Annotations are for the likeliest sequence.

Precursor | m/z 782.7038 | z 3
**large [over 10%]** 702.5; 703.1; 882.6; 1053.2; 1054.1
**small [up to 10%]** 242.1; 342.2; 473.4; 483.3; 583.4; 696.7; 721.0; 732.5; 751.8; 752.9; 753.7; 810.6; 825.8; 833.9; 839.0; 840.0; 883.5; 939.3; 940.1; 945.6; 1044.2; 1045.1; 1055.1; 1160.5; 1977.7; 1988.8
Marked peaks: b2 = 242.1, y13 3+ = 483.3, b5 = 583.4, y20 3+ = 702.5, b15-H2O 2+ = 721.0, y14 2+ = 752.9, y16 2+ = 839.0, y17 2+ = 882.6, y18 2+ = 939.3, y8 = 945.6, y20 2+ = 1053.2
Match: LQPMISGDGQGTTDGEVDKNQR
Assignment confidence: 90%
Theoretical neutral mass: 2345.0918 Da
Mass error: -0.9 ppm
Explained intensity: 67%
Observed mass: 2345.090 Da
Residues whose order the peaks leave open: L1-Q2, P3-M4, G7-D8, Q10-D14, G15-R22

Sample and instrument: The sample was obtained from Arabidopsis thaliana. Digestion: trypsin. Note that the instrument was LTQ Orbitrap Velos. Fragment masses are of low resolution, good to about 0.5 m/z.